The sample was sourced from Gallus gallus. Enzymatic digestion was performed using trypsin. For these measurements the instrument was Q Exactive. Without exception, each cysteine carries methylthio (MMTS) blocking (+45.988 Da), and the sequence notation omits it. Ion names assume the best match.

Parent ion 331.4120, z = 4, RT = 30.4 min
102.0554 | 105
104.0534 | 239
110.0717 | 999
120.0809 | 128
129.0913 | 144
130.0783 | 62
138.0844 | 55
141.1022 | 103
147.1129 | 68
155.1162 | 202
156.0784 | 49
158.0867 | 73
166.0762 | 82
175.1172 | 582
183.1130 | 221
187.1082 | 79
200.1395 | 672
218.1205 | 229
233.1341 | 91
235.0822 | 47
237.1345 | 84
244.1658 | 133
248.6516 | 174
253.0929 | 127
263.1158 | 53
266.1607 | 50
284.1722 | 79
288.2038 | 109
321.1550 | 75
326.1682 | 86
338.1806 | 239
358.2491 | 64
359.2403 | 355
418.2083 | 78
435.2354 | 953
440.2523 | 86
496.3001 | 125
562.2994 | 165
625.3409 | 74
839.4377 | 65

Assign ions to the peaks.
y1 at 175.1172, y2 at 288.2038, y3 at 359.2403, y4 at 496.3001, y4 2+ at 248.6516, y5 at 625.3409, y7 at 839.4377, y8 3+ at 326.1682, immonium E at 102.0554, immonium M at 104.0534, immonium H at 110.0717

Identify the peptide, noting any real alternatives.
#1 MTNHDVEHAIR | 0.99

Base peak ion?
m/z: 110.0717 | Ion: immonium H | Description: the immonium ion of histidine